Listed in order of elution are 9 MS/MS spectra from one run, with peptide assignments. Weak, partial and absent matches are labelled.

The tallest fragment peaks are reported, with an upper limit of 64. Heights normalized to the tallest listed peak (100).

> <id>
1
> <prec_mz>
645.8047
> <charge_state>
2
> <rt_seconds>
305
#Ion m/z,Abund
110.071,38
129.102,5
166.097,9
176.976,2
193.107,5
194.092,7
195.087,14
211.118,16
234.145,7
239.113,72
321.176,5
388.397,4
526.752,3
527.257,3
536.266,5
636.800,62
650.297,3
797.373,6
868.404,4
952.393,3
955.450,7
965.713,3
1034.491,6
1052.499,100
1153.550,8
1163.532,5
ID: HTPSAFNSQSSK (prob. 99%)
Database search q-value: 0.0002; Source protein: Nitroreductase (CPZ25_017630, A0A4P9CBU8); Protein's organism: Eubacterium maltosivorans
Fragment ions: 110.071 -> H immonium | 129.102 -> y1-H2O | 211.118 -> a2 | 234.145 -> y2 | 239.113 -> b2 | 321.176 -> y3 | 526.752 -> y10++ | 527.257 -> y10++ iso1 | 536.266 -> y5 | 636.800 -> p-H2O++ | 797.373 -> y7 | 868.404 -> y8 | 955.450 -> y9 | 1034.491 -> y10-H2O | 1052.499 -> y10 | 1153.550 -> y11

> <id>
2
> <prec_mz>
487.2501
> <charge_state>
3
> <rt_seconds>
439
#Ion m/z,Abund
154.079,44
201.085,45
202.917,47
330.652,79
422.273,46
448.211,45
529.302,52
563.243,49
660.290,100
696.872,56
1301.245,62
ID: KTEAVVTAPDGESR (prob. 90%)
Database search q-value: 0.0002; Source protein: DNA-directed RNA polymerase subunit beta' (rpoC, A0A4P9C8M9); Protein's organism: Eubacterium maltosivorans
Fragment ions: 201.085 -> int. EA | 330.652 -> y6++ | 448.211 -> y4 | 529.302 -> b5 | 563.243 -> y5 | 660.290 -> y6

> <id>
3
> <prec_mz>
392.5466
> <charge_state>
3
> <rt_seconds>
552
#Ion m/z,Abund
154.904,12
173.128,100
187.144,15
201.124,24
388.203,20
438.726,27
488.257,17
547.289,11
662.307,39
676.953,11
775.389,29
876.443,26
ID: TVVTLDDKER (prob. 99%)
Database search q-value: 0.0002; Source protein: Phenylalanine--tRNA ligase beta subunit (pheT, A0A4P9C4R1); Protein's organism: Eubacterium maltosivorans
Fragment ions: 173.128 -> a2 | 201.124 -> b2 | 388.203 -> y6++ | 438.726 -> y7++ | 488.257 -> y8++ | 547.289 -> y4 | 662.307 -> y5 | 775.389 -> y6 | 876.443 -> y7

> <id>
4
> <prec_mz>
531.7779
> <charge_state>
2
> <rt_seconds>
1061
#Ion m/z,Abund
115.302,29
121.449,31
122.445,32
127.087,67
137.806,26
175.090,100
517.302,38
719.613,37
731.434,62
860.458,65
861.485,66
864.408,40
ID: AMETLGAEIK (prob. 90%)
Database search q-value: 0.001; Source protein: 3-phosphoshikimate 1-carboxyvinyltransferase (aroA, A0A4P9CBH4); Protein's organism: Eubacterium maltosivorans
Fragment ions: 175.090 -> a2 | 517.302 -> y5 | 731.434 -> y7 | 860.458 -> y8

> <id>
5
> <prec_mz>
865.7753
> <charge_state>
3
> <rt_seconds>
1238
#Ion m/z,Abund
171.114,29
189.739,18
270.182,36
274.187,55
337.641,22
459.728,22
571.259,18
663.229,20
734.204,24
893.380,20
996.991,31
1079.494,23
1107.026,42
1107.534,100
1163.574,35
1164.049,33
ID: VAVIGYGSQGHAHALNMKESGVDVR (prob. 60%); alternatively something unlisted (prob. 40%)
Fragment ions: 171.114 -> b2 | 270.182 -> b3 | 274.187 -> y2 | 996.991 -> y19++ | 1107.026 -> y21++ | 1107.534 -> y21++ iso1 | 1163.574 -> y22++

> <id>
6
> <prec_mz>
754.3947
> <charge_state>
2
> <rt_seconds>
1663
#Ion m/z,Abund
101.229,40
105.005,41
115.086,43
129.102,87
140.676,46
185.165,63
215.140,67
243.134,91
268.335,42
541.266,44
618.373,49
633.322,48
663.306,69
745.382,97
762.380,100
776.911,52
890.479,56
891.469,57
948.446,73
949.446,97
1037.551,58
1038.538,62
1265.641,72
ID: EIVEFKVDEFPR (prob. 90%)
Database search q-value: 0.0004; Source protein: Acetyl-CoA acetyltransferase (CPZ25_015195, A0A4V1GMA6); Protein's organism: Eubacterium maltosivorans
Fragment ions: 215.140 -> a2 | 243.134 -> b2 | 633.322 -> y10++ | 663.306 -> y5 | 745.382 -> p-H2O++ | 762.380 -> y6 | 890.479 -> y7 | 1037.551 -> y8 | 1265.641 -> y10

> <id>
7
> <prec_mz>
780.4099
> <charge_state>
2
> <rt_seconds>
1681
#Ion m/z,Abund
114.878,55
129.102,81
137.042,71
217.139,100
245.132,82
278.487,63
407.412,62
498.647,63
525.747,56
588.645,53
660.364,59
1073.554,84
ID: MIIENADIIGVSER (prob. 60%); alternatively something unlisted (prob. 40%)
Fragment ions: 217.139 -> a2 | 245.132 -> b2 | 660.364 -> y6 | 1073.554 -> y10

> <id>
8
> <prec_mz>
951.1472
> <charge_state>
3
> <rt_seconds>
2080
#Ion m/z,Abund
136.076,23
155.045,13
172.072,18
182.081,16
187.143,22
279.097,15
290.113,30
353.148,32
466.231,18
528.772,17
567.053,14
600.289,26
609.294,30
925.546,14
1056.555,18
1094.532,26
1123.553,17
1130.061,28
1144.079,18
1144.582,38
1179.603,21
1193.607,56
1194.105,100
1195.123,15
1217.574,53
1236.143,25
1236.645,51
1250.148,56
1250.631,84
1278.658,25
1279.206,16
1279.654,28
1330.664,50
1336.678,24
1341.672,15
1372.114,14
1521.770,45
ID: TLANRETGSGTEIPLFDDRNVVIGNY (prob. 90%)
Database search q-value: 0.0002; Source protein: Hydrolase (CPZ25_008270, A0A4P9C7H4); Protein's organism: Eubacterium maltosivorans
Fragment ions: 136.076 -> Y immonium | 172.072 -> int. GN | 182.081 -> y1 | 187.143 -> a2 | 279.097 -> y2-NH3 | 353.148 -> y3 | 466.231 -> y4 | 600.289 -> b12-H2O++ | 609.294 -> b12++ | 1094.532 -> b20++ | 1144.079 -> b21++ | 1144.582 -> b21++ iso1 | 1193.607 -> b22++ | 1194.105 -> b22++ iso1 | 1217.574 -> b12 | 1250.148 -> b23++ | 1278.658 -> b24++ | 1330.664 -> b13 | 1521.770 -> y13

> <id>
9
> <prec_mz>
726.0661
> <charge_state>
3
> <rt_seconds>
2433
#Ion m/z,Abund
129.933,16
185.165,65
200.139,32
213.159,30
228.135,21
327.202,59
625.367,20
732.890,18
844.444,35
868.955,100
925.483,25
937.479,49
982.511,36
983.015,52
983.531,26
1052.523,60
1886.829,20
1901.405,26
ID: IVNISSVNALIGDKADMFIR (prob. 60%); alternatively something unlisted (prob. 40%)
Fragment ions: 185.165 -> a2 | 200.139 -> int. KA | 213.159 -> b2 | 228.135 -> int. NI | 327.202 -> b3 | 868.955 -> y16++ | 925.483 -> y17++ | 982.511 -> y18++ | 983.015 -> y18++ iso1 | 1052.523 -> y9

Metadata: Species: Eubacterium maltosivorans. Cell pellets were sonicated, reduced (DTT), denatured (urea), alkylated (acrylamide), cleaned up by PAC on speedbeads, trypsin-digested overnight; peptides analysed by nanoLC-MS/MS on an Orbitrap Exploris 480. Sample conditions: material: cells; medium: basal medium with 2.5 g/L peptone and 2.5 g/L yeast extract; time: late exponential phase. Peptides were generated by digestion with trypsin. Peptides were fragmented with HCD and the spectra were recorded on Orbitrap Exploris 480.